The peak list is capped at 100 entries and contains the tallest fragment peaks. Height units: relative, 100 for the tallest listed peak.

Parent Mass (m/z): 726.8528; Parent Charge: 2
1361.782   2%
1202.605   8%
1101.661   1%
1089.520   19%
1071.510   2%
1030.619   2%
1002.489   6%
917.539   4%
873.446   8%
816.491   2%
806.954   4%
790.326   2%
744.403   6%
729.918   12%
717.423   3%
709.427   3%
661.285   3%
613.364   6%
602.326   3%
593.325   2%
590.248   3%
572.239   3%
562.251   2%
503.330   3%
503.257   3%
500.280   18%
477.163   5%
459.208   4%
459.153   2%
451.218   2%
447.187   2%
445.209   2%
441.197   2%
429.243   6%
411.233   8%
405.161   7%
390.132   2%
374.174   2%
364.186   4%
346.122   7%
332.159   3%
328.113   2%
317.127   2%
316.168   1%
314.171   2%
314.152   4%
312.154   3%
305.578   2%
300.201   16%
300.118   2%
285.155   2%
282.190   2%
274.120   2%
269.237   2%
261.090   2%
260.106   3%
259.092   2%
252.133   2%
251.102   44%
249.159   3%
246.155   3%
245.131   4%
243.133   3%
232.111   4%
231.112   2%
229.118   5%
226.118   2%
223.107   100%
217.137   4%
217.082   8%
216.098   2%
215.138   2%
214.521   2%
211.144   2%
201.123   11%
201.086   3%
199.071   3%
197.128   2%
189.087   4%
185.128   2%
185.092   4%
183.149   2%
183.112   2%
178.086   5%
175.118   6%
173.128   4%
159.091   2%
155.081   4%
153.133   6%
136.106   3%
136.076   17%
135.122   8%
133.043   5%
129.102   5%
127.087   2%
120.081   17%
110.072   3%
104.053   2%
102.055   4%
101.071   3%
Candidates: {"SYLSEEMIAEFK[+6.0201]": "99%"}
Mods: a heavy SILAC label on K12
Error: -2.7 ppm
Share of listed intensity explained: 70%
Bond coverage: 10 of 11
Measured neutral mass: 1451.691 Da
Order not fixed by the main ion series: S1-Y2
Peak labels:
223.107 → a2
251.102 → b2
1089.520 → y9
500.280 → y4
136.076 → imm(Y)
120.081 → imm(F)
300.201 → y2
201.123 → internal LS
135.122 → y1-H2O
1202.605 → y10
217.082 → internal SE
873.446 → y7
411.233 → y3-H2O
346.122 → internal SEE
153.133 → y1
744.403 → y6
613.364 → y5
429.243 → y3
1002.489 → y8
477.163 → internal SEEM
189.087 → internal SE-CO
217.137 → internal MI-CO
245.131 → internal MI
102.055 → imm(E)
364.186 → b3
173.128 → internal LS-CO
459.208 → internal LSEE
136.106 → y1-NH3
199.071 → internal SE-H2O
201.086 → internal AE
261.090 → internal EM
104.053 → imm(M)
183.112 → internal LS-H2O
259.092 → internal EE
314.171 → internal IAE
390.132 → internal EEM
445.209 → internal EMIA
282.190 → y2-H2O
562.251 → b5-H2O
328.113 → internal SEE-H2O
1071.510 → y9-H2O
185.128 → internal IA
374.174 → internal EMI
451.218 → b4
316.168 → internal MIA

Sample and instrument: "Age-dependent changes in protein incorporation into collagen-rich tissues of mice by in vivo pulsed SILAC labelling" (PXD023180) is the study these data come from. Sample source (organism): Mus musculus. Cleaved with trypsin. These are HCD spectra.